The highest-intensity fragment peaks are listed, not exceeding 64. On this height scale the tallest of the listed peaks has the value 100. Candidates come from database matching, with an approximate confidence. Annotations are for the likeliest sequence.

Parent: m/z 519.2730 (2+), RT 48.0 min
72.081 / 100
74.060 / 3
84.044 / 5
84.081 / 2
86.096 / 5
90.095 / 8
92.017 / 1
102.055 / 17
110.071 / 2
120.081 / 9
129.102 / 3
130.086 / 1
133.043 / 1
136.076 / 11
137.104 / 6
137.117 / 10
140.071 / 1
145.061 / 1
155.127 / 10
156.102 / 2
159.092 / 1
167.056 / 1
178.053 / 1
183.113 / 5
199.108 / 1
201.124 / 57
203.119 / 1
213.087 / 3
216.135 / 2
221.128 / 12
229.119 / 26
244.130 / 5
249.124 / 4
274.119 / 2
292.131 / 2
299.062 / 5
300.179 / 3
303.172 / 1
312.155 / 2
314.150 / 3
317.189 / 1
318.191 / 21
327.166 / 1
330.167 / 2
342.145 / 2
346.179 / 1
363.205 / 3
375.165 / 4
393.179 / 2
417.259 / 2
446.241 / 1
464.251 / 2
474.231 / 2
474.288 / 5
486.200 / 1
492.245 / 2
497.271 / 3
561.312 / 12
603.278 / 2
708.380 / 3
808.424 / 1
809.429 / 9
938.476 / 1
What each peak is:
immonium V 72.08
immonium T 74.06
immonium E-H2O 84.04
immonium E 102.06
immonium F 120.08
immonium Y 136.08
y(1)-H2O+ 137.12
SG internal 145.06
y(1)+ 155.13
a(2)+ 201.12
TF-CO internal 221.13
b(2)+ 229.12
SGV internal 244.13
TF internal 249.12
FSG-H2O internal 274.12
FSG internal 292.13
y(2)-H2O+ 300.18
b(3)-H2O+ 312.16
y(2)+ 318.19
b(3)+ 330.17
y(6)-NH3++ 346.18
TFSG internal 393.18
y(3)+ 417.26
y(5)+ 561.31
b(6)-H2O+ 603.28
y(6)+ 708.38
y(7)+ 809.43
y(8)+ 938.48
Proposed sequence: VETFSGVYK(+8.01) [0.99]
Modified residues: a heavy SILAC label on K9 | Precursor mass error: -0.6 ppm | Share of listed intensity explained: 79% | Bond coverage: 7 of 8 | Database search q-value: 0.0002 | Protein: Small ribosomal subunit protein eS7 (RPS7, P62081) | Protein positions: 170-178 | Taxon: Homo sapiens

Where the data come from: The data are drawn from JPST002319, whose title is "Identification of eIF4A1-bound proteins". This sample is of Homo sapiens origin. The study identifies proteins bound to the translation initiation factor eIF4A1 in HEK293 cells. Lysates from unlabelled naive cells and heavy-labelled cells expressing SBP-tagged eIF4A1 were subjected to streptavidin pulldown and pooled for a single SILAC LC-MS/MS analysis. Proteins were subjected to digestion with trypsin. Run on Q Exactive.